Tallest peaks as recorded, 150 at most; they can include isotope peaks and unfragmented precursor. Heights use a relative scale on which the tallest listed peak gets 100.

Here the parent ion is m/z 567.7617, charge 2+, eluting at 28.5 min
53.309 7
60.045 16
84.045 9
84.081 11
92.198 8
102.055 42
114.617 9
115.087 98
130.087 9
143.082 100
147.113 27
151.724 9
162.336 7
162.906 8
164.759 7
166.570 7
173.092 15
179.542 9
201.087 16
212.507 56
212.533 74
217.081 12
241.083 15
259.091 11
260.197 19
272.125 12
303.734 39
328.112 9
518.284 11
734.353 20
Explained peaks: 60.045 [immonium S] | 84.045 [immonium E-H2O] | 84.081 [immonium K-NH3] | 102.055 [immonium E] | 115.087 [a(2)] | 130.087 [y(1)-NH3] | 143.082 [b(2)] | 147.113 [y(1)] | 173.092 [int AE-CO] | 201.087 [int AE] | 217.081 [int ES] | 241.083 [int EE-H2O] | 259.091 [int EE] | 260.197 [y(2)] | 272.125 [b(3)] | 518.284 [y(4)] | 734.353 [y(6)]
Proposed peptide: AAEESEEEIK (prob. 99%)
Modifications: none
Elemental formula: C46H75N11O22
Calculated mass: 1133.5088 Da
Mass error: +0.0 ppm
Intensity explained: 64%
From protein: Cell division protein FtsZ (ftsZ, A0A3F3GWZ9)
Measured neutral mass: 1133.509 Da
Residues whose order the peaks leave open: S5-E6

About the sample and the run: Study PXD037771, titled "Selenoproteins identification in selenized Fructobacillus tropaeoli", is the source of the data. Organism(s): Fructobacillus tropaeoli. Cell-free extract separated by SEC (Superdex 200) with ICP-MS detection of Se; main peak collected, reduced (DTT), alkylated (iodoacetamide), trypsin digested on filter; nanoLC C18 90 min gradient, Q Exactive HF MS/MS. Sample conditions: strain: CRL 2034; material: cell-free extract; medium: MRSf; time: 24 h growth; extract: size-exclusion chromatography selenium peak fraction, trypsin digest. The digest was prepared with trypsin. Instrument used: Q Exactive HF. Fragmentation used: HCD.